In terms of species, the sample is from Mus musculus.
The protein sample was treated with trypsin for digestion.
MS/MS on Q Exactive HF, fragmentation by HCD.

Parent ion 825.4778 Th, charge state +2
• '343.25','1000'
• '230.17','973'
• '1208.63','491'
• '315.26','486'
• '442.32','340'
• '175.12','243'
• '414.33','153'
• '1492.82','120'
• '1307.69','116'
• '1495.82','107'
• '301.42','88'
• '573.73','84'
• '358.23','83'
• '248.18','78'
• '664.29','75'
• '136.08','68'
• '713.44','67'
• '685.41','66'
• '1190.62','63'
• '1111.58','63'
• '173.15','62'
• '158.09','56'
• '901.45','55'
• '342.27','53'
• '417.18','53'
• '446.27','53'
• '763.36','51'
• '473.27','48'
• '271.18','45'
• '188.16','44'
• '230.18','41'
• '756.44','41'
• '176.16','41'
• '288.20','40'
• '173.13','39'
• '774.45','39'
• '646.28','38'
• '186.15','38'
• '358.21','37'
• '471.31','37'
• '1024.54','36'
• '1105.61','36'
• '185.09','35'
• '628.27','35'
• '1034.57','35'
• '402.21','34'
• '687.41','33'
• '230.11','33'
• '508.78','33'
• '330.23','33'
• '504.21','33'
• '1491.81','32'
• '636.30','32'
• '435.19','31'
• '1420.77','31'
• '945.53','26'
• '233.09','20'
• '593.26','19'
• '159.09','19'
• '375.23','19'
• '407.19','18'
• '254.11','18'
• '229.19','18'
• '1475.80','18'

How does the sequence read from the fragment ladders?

From precursor m/z 825.4778 and charge 2+, the neutral mass comes to 1648.941 Da.

y-ion series, C-terminus onward, starting at 19.018 (water plus a proton):
y1 175.12: +156.10 = R
y2 288.20: +113.08 = L/I
y3 375.23: +87.03 = S
y4 446.27: +71.04 = A
y ion 687.41: +241.14 = a gap consistent with L/I + Q
y ion 774.45: +87.04 = S
y ion 1024.54: +250.09 = a gap consistent with S + Y
y ion 1111.58: +87.04 = S
y ion 1208.63: +97.05 = P
y ion 1307.69: +99.06 = V
Intact peptide (MH+) less the final y ion: 342.26 = L/I with the terminal +229.16

Starting from a proton (1.007), the b series reads from the N-terminus:
b1 343.25: +342.24 = L/I with the terminal +229.16
b2 442.32: +99.07 = V
b ion 713.44: +271.12 = a gap consistent with D + R
b ion 1034.57: +321.13 = a gap (residues unknown)
b ion 1105.61: +71.04 = A

The complement of y 1024.54 lies 87.02 from b 713.44: S
The complement of y 774.45 lies 163.07 from b 713.44: Y
The complement of y 687.41 lies 71.02 from b 1034.57: A
The complement of y 446.27 lies 99.08 from b 1105.61: V

The spectrum is assigned to (tmt)-LVPSSYSAAVASLR, calculated mass 1648.935 Da. Note that the steps do not separate L from I.

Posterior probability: 0.99
Fragment assignments:
m/z 136.08: imm(Y)
m/z 158.09: y1-NH3
m/z 175.12: y1
m/z 185.09: int(PS)
m/z 230.11: int(SAA)
m/z 230.17: intact tag
m/z 271.18: y2-NH3
m/z 288.20: y2
m/z 315.26: a1
m/z 343.25: b1
m/z 358.21: y3-NH3
m/z 375.23: y3
m/z 414.33: a2
m/z 435.19: int(PSSY)
m/z 442.32: b2
m/z 446.27: y4
m/z 593.26: int(PSSYSA)
m/z 687.41: y7
m/z 713.44: b5
m/z 774.45: y8
m/z 945.53: b7-H2O
m/z 1024.54: y10
m/z 1034.57: b8
m/z 1105.61: b9
m/z 1111.58: y11
m/z 1190.62: y12-H2O
m/z 1208.63: y12
m/z 1307.69: y13